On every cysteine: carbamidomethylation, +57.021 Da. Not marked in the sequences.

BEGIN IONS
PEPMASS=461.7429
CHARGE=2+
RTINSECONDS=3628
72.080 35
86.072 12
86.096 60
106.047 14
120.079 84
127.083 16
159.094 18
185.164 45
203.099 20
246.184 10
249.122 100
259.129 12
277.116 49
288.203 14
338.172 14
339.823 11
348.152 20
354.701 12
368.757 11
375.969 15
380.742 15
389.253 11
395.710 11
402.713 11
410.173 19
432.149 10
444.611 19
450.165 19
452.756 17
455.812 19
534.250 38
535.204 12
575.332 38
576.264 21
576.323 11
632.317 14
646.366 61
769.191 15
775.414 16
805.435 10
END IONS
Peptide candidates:
#1 FEAWTLR, 99%
PTMs: none | Calculated monoisotopic mass: 921.4709 Da | Error: +0.4 ppm | Cleavages seen: 5 of 6 | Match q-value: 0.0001 | Measured neutral mass: 921.471 Da
Annotated peaks:
imm(L/I)	86.096
imm(F)	120.079
imm(W)	159.094
a2+	249.122
b2+	277.116
y2+	288.203
b3+	348.152
y3+	389.253
y4+	575.332
y5+	646.366
y6+	775.414

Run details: Organism: Haloferax mediterranei ATCC 33500. Conditions of this sample: strain: R-4 (ATCC 33500); material: membrane fraction (detergent micelles); genotype: wild type; treatment: anaerobic with 50 mM nitrate (denitrifying); time: 6 days anaerobic incubation; medium: 20% salt water with 0.5% yeast extract; extract: Triton X-100 solubilised membrane proteins; method: reversed-phase peptide LC, positive ESI QTOF, Auto MS/MS. Digestion of the proteins employed trypsin. Fragmentation: CID.